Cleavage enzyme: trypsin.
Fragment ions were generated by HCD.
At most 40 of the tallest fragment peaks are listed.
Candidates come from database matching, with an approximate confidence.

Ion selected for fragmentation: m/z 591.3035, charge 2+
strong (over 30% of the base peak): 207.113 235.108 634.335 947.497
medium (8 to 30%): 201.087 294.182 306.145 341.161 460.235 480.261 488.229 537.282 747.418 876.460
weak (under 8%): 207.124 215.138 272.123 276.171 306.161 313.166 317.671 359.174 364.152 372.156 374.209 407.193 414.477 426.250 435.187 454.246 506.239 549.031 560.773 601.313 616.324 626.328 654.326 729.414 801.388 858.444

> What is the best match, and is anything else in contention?
1. AYAELPGWFK (prob. 0.99)

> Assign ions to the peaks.
internal-AE 201.087, a2 207.113, b2 235.108, y2-18 276.171, y2 294.182, b3 306.145, y5(2+) 317.671, internal-PGW 341.161, internal-YAE 364.152, y6(2+) 374.209, a4 407.193, b4 435.187, internal-LPGW 454.246, y3 480.261, internal-PGWF 488.229, y4 537.282, y5 634.335, y6 747.418, y7-18 858.444, y7 876.460, y8 947.497

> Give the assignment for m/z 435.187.
At m/z 435.187: b4, corresponding to the first 4 residues (AYAE), charge 1+.